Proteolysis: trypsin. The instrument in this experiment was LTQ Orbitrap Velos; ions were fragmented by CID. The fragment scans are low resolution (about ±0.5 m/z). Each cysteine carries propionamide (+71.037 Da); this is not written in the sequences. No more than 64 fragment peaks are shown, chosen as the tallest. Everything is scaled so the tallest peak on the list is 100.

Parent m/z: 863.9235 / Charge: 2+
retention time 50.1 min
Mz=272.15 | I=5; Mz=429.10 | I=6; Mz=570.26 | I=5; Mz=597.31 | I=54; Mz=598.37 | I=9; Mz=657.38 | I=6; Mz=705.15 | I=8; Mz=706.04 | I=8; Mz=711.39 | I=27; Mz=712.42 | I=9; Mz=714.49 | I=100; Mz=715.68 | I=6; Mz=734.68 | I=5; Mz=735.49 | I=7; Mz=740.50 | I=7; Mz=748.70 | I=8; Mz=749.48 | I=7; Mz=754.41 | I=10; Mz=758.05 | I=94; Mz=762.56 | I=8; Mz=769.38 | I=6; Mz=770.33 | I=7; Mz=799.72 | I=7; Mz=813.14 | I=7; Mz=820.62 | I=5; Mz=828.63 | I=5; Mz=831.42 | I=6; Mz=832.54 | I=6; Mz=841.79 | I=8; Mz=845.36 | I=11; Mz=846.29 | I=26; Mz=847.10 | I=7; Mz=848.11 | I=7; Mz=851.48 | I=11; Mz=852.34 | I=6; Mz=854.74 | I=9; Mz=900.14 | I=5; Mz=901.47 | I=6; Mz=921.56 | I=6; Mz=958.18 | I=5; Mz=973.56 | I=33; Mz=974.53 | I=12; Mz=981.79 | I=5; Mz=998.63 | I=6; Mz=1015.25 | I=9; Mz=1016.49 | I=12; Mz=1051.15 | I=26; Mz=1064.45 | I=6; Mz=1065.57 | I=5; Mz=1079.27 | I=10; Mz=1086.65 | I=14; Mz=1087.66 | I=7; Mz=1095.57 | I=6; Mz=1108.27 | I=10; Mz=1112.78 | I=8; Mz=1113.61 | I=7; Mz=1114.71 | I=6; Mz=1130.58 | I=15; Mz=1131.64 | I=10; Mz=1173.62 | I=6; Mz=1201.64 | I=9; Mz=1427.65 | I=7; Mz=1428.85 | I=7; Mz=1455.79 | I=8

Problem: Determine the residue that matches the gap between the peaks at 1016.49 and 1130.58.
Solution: For a gap of 114.09, the match is asparagine (N), with residue mass 114.04.

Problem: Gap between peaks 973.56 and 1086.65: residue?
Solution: With a residue mass of 113.08, leucine or isoleucine (L/I) matches the gap of 113.09.

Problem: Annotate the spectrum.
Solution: 597.31 is y5 | 598.37 is y5 isotope | 711.39 is y6 | 712.42 is y6 isotope | 714.49 is y12^2+ | 754.41 is b7 | 758.05 is y13^2+ | 851.48 is b8-18 | 852.34 is b8-18 isotope | 854.74 is precursor-18^2+ | 973.56 is y8 | 974.53 is y8 isotope | 998.63 is b9-18 | 1016.49 is b9 | 1086.65 is y9 | 1087.66 is y9 isotope | 1130.58 is b10 | 1131.64 is b10 isotope | 1201.64 is y10 | 1427.65 is y12 | 1455.79 is b13

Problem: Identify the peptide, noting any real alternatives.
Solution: LVSPEDIDFNPNNPR (secure, 99%)

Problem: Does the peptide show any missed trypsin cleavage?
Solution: There are none.